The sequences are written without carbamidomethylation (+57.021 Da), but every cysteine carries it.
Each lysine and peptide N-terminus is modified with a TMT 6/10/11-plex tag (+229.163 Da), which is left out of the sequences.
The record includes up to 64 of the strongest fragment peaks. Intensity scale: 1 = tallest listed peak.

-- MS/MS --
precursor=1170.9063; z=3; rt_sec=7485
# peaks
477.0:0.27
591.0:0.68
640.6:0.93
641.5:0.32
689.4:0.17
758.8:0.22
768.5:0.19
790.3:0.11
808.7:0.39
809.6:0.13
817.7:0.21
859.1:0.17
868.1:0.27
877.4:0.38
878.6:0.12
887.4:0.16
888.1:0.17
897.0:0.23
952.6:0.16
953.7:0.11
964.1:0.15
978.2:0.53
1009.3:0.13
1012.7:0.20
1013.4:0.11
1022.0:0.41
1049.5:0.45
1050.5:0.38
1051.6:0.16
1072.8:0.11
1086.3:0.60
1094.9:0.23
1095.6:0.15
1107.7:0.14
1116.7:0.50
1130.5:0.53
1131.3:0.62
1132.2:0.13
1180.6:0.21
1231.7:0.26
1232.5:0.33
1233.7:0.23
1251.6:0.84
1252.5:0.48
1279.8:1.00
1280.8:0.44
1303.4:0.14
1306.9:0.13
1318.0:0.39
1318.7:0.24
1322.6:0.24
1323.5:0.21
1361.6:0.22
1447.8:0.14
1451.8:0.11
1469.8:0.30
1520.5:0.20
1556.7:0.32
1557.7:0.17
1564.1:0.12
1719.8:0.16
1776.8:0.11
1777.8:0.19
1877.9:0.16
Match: KYSDVEVPASVTGYSFASDGDSGTCSPLR [near certain, 99%]
Elemental formula: C146[13C]8H238N36[15N]2O53S
Share of listed intensity explained: 70%
Source protein: Alpha-adducin (ADD1, P35611)
Position in protein: 406-434
Taxon: Homo sapiens
Measured neutral mass: 3509.697 Da
Stretches of unproven order: K1-D4, V5-E6, P8-A9, S10-V11, S18-D19, G20-D21, G23-C25, P27-R29
Annotated peaks:
m/z 1279.8: b7+
m/z 640.6: b7++
m/z 1251.6: y12+
m/z 591.0: b6++
m/z 1086.3: b16-H2O++
m/z 978.2: b14++
m/z 1130.5: b17++
m/z 1116.7: y22++
m/z 1252.5: y12+ M+1
m/z 1049.5: y10+
m/z 1280.8: b7+ M+1
m/z 1022.0: b15++
m/z 1318.0: b21++
m/z 877.4: y8+
m/z 1050.5: y10+ M+1
m/z 1556.7: y15+
m/z 1469.8: y14+
m/z 868.1: b12++
m/z 477.0: b4++
m/z 1231.7: b19++
m/z 1322.6: y13+
m/z 1361.6: b22++
m/z 817.7: b11++
m/z 1323.5: y13+ M+1
m/z 1180.6: b6+
m/z 1520.5: b25++
m/z 1012.7: b15-H2O++
m/z 1557.7: y15+ M+1
m/z 1719.8: y16+
m/z 1877.9: y18+
m/z 952.6: b4+
m/z 1447.8: b9+
m/z 1107.7: y22-H2O++
m/z 1564.1: b26++
m/z 878.6: y8+ M+1
m/z 953.7: b4+ M+1
m/z 1776.8: y17+

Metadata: Taxon: Homo sapiens. Proteins were cut into peptides with trypsin. Instrument used: Orbitrap Fusion. Fragmentation used: CID. Fragments were measured at unit resolution, so match them within 0.5 m/z.